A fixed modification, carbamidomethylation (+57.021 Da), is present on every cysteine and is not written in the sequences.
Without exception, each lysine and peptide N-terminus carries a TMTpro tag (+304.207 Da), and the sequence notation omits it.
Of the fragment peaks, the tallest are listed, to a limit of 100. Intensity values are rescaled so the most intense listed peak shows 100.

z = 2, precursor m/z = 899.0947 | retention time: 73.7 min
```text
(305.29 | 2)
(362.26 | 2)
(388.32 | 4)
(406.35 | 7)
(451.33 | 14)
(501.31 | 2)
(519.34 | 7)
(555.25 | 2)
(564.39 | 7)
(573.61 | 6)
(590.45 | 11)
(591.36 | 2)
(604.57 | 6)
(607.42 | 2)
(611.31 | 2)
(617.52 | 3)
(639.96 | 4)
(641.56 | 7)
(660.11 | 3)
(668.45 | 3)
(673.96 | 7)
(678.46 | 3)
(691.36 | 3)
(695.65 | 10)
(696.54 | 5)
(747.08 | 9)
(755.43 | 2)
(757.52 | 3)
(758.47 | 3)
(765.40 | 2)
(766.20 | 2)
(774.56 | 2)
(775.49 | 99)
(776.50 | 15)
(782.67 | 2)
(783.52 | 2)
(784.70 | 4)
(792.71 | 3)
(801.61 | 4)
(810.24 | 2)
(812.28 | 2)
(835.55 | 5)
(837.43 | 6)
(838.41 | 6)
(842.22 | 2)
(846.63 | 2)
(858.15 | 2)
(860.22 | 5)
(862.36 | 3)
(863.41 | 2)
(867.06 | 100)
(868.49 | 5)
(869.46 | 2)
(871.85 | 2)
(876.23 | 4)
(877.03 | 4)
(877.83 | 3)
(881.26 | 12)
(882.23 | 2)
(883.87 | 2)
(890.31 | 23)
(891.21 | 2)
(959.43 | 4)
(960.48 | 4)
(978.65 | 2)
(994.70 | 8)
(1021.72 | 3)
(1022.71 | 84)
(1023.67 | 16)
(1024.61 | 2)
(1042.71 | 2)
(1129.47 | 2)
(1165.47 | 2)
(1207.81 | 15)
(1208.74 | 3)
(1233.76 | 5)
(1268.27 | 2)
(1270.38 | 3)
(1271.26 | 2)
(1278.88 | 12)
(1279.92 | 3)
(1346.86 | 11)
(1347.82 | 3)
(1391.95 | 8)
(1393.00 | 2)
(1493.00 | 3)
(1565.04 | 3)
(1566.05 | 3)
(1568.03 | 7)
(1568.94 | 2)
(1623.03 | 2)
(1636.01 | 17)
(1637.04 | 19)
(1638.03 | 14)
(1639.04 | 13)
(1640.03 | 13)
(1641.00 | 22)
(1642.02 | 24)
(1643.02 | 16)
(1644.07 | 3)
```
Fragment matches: 451.33 y1 | 564.39 y2 | 678.46 y3 | 775.49 y4 | 388.32 y4^2 | 1207.81 y5 | 604.57 y5^2 | 1278.88 y6 | 639.96 y6^2 | 1391.95 y7 | 406.35 b1 | 519.34 b2 | 590.45 b3 | 1022.71 b4 | 1233.76 b6 | 1346.86 b7 | 757.52 y4-H2O | 758.47 y4-NH3 | 501.31 b2-H2O | 994.70 a4 | 890.31 prec-H2O^2 | 591.36 b3 13C | 776.50 y4 13C | 1023.67 b4 13C | 1208.74 y5 13C | 1279.92 y6 13C | 1347.82 b7 13C | 1393.00 y7 13C
Putative peptide: TLAKPNLK
Est. probability: 99%
Explained intensity: 46%
Cleavages seen: 7 of 7
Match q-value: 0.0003
From protein: Trifunctional enzyme subunit beta, mitochondrial (Hadhb, Q60587)
Protein's organism: Rattus norvegicus

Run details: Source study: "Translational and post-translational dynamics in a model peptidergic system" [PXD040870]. Sample organism: Rattus norvegicus. Experimental condition: strain: Sprague Dawley; material: supraoptic nucleus (neuronal cell bodies); group: treatments mixed within TMT plex: control and 48 h water deprivation; fraction: 12. Digestion was done with trypsin. How were the spectra acquired? On Orbitrap Fusion Lumos, using CID. Expect fragment mass errors of up to 0.5 m/z.